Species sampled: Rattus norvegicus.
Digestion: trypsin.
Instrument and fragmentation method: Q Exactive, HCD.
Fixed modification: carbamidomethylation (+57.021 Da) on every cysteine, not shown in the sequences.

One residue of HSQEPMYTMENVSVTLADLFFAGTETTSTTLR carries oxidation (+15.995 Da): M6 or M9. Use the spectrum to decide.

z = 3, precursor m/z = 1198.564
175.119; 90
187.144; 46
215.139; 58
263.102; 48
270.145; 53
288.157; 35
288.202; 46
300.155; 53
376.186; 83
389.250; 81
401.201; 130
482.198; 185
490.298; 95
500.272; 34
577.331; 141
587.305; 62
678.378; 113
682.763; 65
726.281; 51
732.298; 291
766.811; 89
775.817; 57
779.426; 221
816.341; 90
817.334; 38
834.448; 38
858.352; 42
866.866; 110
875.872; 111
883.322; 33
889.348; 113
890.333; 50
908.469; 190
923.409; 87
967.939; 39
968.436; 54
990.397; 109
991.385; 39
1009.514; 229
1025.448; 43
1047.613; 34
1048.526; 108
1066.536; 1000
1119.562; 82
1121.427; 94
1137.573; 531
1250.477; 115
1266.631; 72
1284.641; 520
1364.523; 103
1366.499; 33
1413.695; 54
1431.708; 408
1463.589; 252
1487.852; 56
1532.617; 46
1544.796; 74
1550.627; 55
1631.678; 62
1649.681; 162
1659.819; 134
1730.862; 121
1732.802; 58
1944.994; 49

The modified residue is M6: HSQEPM(ox)YTMENVSVTLADLFFAGTETTSTTLR. On the basis of b6 at 726.281, b7 at 889.348 and b8 at 990.397, the site that fits is M6, not M9.

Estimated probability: 99%
Annotation: 175.119: y1, 187.144: TL-CO internal, 215.139: TL internal, 270.145: SVT-H2O internal, 288.157: SVT internal, 288.202: y2, 300.155: LAD internal, 376.186: DLF internal, 389.250: y3, 401.201: TLAD internal, 482.198: b4, 490.298: y4, 577.331: y5, 678.378: y6, 682.763: b11^2+, 726.281: b6, 732.298: b12^2+, 766.811: b13-H2O^2+, 775.817: b13^2+, 779.426: y7, 816.341: b14-H2O^2+, 866.866: b15-H2O^2+, 875.872: b15^2+, 889.348: b7, 908.469: y8, 923.409: b16-H2O^2+, 967.939: b17^2+, 968.436: b17^2+ M+1, 990.397: b8, 1009.514: y9, 1025.448: b18^2+, 1048.526: y10-H2O, 1066.536: y10, 1119.562: y11-H2O, 1121.427: b9, 1137.573: y11, 1250.477: b10, 1266.631: y12-H2O, 1284.641: y12, 1364.523: b11, 1413.695: y13-H2O, 1431.708: y13, 1463.589: b12, 1532.617: b13-H2O, 1544.796: y14, 1550.627: b13, 1631.678: b14-H2O, 1649.681: b14, 1659.819: y15, 1730.862: y16, 1944.994: y18